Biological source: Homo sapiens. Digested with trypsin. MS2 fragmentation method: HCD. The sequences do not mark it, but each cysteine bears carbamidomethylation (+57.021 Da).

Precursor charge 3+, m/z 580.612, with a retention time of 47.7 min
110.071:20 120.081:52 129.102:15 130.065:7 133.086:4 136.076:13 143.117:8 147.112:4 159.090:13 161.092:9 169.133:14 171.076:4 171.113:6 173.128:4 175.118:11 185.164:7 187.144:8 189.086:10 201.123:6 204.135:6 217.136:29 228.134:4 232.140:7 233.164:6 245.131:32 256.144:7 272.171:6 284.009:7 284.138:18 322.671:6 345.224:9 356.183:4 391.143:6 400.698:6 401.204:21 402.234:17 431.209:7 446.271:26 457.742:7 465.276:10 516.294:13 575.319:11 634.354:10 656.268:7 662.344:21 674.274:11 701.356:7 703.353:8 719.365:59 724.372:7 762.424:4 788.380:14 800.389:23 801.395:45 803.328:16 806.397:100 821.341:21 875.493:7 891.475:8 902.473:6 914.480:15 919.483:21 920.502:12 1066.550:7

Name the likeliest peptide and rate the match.
#1 TSDSPWFLSGSETLGR [near certain]

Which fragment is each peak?
806.397 is y8, 719.365 is y7, 120.081 is imm(F), 446.271 is y4, 401.204 is int(ETLG), 662.344 is y6, 821.341 is b7, 919.483 is y9, 284.138 is int(PW), 803.328 is b7-H2O, 788.380 is y8-H2O, 159.090 is imm(W), 674.274 is b6, 175.118 is y1, 575.319 is y5, 189.086 is b2, 161.092 is a2, 345.224 is y3, 143.117 is int(LG-CO), 1066.550 is y10, 256.144 is int(PW-CO), 232.140 is y2, 431.209 is int(PWF), 701.356 is y7-H2O, 656.268 is b6-H2O, 322.671 is y6-H2O^2, 391.143 is b4, 171.113 is int(LG), 201.123 is int(LS), 173.128 is int(LS-CO), 171.076 is b2-H2O